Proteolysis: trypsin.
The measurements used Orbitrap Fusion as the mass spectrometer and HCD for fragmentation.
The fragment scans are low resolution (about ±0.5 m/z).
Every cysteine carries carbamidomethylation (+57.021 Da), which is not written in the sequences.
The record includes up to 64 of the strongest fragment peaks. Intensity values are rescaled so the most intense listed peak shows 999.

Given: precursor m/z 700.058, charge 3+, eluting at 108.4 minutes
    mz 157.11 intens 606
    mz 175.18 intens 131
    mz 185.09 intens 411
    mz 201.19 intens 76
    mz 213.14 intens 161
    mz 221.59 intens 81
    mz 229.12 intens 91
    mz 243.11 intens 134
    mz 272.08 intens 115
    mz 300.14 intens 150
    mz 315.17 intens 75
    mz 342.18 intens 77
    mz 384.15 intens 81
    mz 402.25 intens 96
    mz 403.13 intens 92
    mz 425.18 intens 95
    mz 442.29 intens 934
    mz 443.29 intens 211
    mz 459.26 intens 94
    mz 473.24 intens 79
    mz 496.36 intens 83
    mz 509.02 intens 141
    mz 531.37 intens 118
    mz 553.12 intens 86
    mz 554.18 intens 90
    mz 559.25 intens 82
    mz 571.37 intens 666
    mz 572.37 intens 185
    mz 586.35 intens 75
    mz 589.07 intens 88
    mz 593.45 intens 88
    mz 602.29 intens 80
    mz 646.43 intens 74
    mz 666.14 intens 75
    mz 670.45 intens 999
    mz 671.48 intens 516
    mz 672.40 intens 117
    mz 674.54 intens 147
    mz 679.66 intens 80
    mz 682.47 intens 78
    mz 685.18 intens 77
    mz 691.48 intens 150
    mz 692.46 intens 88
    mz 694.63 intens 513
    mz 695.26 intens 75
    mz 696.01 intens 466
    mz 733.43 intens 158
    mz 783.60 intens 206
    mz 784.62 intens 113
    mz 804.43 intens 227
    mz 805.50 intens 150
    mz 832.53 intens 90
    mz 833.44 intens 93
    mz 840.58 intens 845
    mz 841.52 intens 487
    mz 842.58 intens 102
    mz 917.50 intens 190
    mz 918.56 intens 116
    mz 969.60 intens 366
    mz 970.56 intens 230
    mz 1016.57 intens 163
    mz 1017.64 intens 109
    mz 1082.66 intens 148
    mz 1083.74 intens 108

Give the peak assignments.
175.18 = y1+ +R, 442.29 = y4+ +PVA, 571.37 = y5+ +E, 670.45 = y6+ +V, 783.60 = y7+ +I, 840.58 = y8+ +G, 969.60 = y9+ +E, 1082.66 = y10+ +L, 185.09 = b2+ +AI, 272.08 = b3+ +S, 586.35 = b7+, 733.43 = b8+ +F, 804.43 = b9+ +A, 917.50 = b10+ +I, 459.26 = b10++, 1016.57 = b11+ +V, 509.02 = b11++, 157.11 = y1-H2O+ or a2+, 443.29 = y4+ 13C, 572.37 = y5+ 13C, 671.48 = y6+ 13C, 784.62 = y7+ 13C, 805.50 = b9+ 13C, 841.52 = y8+ 13C, 918.56 = b10+ 13C, 970.56 = y9+ 13C, 1017.64 = b11+ 13C, 1083.74 = y10+ 13C

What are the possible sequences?
- AISDAGAFAIVLEGIVEPVAR (very high, 99%)

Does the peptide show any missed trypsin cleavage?
Missed sites: 0.